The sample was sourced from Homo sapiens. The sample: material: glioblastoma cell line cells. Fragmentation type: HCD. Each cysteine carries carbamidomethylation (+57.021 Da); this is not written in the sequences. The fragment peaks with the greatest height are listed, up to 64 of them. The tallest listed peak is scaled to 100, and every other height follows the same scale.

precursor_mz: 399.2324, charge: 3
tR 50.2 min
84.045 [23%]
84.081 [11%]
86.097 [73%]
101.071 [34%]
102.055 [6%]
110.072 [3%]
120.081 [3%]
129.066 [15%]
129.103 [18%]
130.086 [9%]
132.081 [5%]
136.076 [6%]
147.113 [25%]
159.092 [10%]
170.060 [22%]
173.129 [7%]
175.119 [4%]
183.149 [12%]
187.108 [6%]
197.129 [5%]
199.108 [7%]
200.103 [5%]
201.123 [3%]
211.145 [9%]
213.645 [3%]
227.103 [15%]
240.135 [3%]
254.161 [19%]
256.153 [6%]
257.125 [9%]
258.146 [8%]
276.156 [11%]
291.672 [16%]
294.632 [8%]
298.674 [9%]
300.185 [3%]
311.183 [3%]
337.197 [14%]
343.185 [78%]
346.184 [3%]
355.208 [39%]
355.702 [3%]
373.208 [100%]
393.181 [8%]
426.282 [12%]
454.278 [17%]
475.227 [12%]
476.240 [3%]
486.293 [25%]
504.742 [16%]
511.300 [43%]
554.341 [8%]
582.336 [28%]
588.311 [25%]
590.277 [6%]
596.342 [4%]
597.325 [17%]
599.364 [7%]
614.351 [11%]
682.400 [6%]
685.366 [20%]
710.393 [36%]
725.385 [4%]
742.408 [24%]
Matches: {"RPTVGAQIPEK": 0.99}
Mods: none
Calculated monoisotopic mass: 1194.6721 Da
Mass error: +2.8 ppm
Intensity explained: 74%
Backbone bonds with an ion: 9 of 10
Stretches of unproven order: R1-P2
Labelled peaks:
84.045 [23%] "immonium E-H2O"
84.081 [11%] "immonium K-NH3"
86.097 [73%] "immonium L/I"
101.071 [34%] "immonium Q"
102.055 [6%] "immonium E"
110.072 [3%] "?"
120.081 [3%] "?"
129.066 [15%] "int GA"
129.103 [18%] "y1-H2O"
130.086 [9%] "y1-NH3"
132.081 [5%] "?"
136.076 [6%] "?"
147.113 [25%] "y1"
159.092 [10%] "?"
170.060 [22%] "?"
173.129 [7%] "int TV-CO"
175.119 [4%] "?"
183.149 [12%] "int IP-CO"
187.108 [6%] "y3++"
197.129 [5%] "?"
199.108 [7%] "int PT"
200.103 [5%] "int AQ"
201.123 [3%] "int TV"
211.145 [9%] "int IP"
213.645 [3%] "?"
227.103 [15%] "int PE"
240.135 [3%] "?"
254.161 [19%] "b2"
256.153 [6%] "b5++"
257.125 [9%] "int GAQ"
258.146 [8%] "y2-H2O"
276.156 [11%] "y2"
291.672 [16%] "b6++"
294.632 [8%] "?"
298.674 [9%] "y5-H2O++"
300.185 [3%] "?"
311.183 [3%] "?"
337.197 [14%] "b3-H2O"
343.185 [78%] "?"
346.184 [3%] "?"
355.208 [39%] "b3"
355.702 [3%] "b7++"
373.208 [100%] "y3"
393.181 [8%] "?"
426.282 [12%] "a4"
454.278 [17%] "b4"
475.227 [12%] "?"
476.240 [3%] "?"
486.293 [25%] "y4"
504.742 [16%] "?"
511.300 [43%] "b5"
554.341 [8%] "a6"
582.336 [28%] "b6"
588.311 [25%] "?"
590.277 [6%] "?"
596.342 [4%] "y5-H2O"
597.325 [17%] "y5-NH3"
599.364 [7%] "?"
614.351 [11%] "y5"
682.400 [6%] "a7"
685.366 [20%] "?"
710.393 [36%] "b7"
725.385 [4%] "y7-NH3"
742.408 [24%] "y7"